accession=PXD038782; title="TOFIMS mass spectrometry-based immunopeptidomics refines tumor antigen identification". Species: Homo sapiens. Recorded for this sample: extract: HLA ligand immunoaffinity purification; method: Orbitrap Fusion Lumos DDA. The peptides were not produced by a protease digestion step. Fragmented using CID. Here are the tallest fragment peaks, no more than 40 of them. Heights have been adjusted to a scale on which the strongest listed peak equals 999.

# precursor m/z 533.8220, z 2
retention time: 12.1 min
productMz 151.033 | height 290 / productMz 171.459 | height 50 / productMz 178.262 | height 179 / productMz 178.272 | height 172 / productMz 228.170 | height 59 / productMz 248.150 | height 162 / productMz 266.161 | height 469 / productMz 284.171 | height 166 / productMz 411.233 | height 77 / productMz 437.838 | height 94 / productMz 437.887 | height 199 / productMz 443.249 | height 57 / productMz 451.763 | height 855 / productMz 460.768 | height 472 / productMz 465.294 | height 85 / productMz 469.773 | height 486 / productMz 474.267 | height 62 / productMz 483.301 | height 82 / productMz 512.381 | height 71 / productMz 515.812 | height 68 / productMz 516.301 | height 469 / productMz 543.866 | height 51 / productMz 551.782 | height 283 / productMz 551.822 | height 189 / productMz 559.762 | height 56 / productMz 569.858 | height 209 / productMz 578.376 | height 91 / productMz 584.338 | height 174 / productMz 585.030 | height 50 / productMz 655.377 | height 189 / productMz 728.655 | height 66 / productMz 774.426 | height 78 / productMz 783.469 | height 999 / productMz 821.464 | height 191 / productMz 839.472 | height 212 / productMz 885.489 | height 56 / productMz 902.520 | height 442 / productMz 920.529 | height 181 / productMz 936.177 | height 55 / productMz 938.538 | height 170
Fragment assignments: 228.170 [b2] | 266.161 [y2-H2O] | 284.171 [y2] | 411.233 [y7-H2O++] | 451.763 [b8-H2O++] | 460.768 [b8++] | 465.294 [y4-H2O] | 469.773 [y8++] | 483.301 [y4] | 584.338 [b5] | 655.377 [b6] | 783.469 [b7] | 821.464 [y7-H2O] | 839.472 [y7] | 902.520 [b8-H2O] | 920.529 [b8] | 938.538 [y8]
Putative IDs:
* KVNEIAKHK [almost certain]
Modified residues: none | Theoretical neutral mass: 1065.6295 Da | Cleavages seen: 6 of 8 | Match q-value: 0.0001 | Organism: Homo sapiens | Precursor neutral mass: 1065.629 Da | Order not shown by the fragments: N3-I5